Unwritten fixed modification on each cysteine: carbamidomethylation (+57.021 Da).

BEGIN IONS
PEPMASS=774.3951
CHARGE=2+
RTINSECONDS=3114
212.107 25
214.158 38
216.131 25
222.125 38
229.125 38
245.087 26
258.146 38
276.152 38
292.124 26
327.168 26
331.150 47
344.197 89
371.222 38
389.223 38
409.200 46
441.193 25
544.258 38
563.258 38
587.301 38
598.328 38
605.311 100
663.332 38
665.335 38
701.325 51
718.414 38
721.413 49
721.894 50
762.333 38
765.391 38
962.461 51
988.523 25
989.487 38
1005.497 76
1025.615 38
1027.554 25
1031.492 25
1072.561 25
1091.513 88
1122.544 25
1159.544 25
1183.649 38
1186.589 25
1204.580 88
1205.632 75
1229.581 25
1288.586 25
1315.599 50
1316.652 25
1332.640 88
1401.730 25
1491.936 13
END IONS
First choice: SKQLEDEISELEK
Chance of being right: 99%
Mods: none; Monoisotopic mass: 1546.7726 Da; Mass error: +1.9 ppm; Cleavages seen: 8 of 12; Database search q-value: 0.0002; Observed mass: 1546.776 Da; Order not shown by the fragments: S1-K2, D6-I8, S9-E10
What each peak is: 216.131 = b2, 258.146 = y2-H2O, 276.152 = y2, 327.168 = b3-NH3, 344.197 = b3, 371.222 = y3-H2O, 587.301 = y5-H2O, 605.311 = y5, 701.325 = b12(2+), 765.391 = precursor-H2O(2+), 962.461 = y8, 1091.513 = y9, 1159.544 = b10, 1186.589 = y10-H2O, 1204.580 = y10, 1315.599 = y11-NH3, 1332.640 = y11

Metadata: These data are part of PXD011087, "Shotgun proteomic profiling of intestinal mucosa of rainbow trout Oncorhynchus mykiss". Sampled organism(s): Oncorhynchus mykiss. Conditions of this sample: material: posterior intestinal mucosa; treatment: mock exposure (sterile tryptic soya broth); time: 3 days post exposure; extract: FASP tryptic digest. Peptides were produced with trypsin as the protease. Acquired on TripleTOF 5600.